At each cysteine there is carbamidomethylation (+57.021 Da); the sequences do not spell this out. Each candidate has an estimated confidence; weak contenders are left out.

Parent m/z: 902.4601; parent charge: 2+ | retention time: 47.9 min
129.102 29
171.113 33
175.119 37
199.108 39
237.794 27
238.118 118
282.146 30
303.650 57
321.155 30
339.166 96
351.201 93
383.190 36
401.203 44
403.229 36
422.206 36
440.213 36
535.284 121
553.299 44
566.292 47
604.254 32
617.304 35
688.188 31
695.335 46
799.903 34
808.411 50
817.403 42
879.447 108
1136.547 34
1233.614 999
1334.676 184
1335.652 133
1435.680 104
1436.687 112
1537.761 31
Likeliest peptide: IGPTTTPEQALEYVER [almost certain]
PTMs: none
Bonds covered: 11 of 15
From protein: Phospho-2-dehydro-3-deoxyheptonate aldolase (RAM_11765, A0A9R0U7Q0)
Protein's organism: Amycolatopsis mediterranei
Precursor neutral mass: 1802.906 Da
Identified fragments: 1233.614: y10, 1334.676: y11, 1436.687: y12 isotope, 879.447: y7, 1435.680: y12, 351.201: b4-H2O, 808.411: y6, 566.292: y4, 695.335: y5, 401.203: internal PTTT, 553.299: b6-H2O, 817.403: y14++, 199.108: internal PT, 175.119: y1, 403.229: y3, 617.304: y10++, 1136.547: y9, 171.113: b2

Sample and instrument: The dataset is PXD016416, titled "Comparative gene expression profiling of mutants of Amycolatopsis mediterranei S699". The sample was prepared from Amycolatopsis mediterranei S699. Proteome profiling compares wild type Amycolatopsis mediterranei S699 with the mutant DCO#34, which produces 24-desmethylrifamycin B, at 42 h and 96 h of growth to study how rifamycin and its analog are made. A strain that does not produce the analog serves as negative control. The sample: material: cells. Cleaved with trypsin. Tandem mass spectra were obtained on Q Exactive.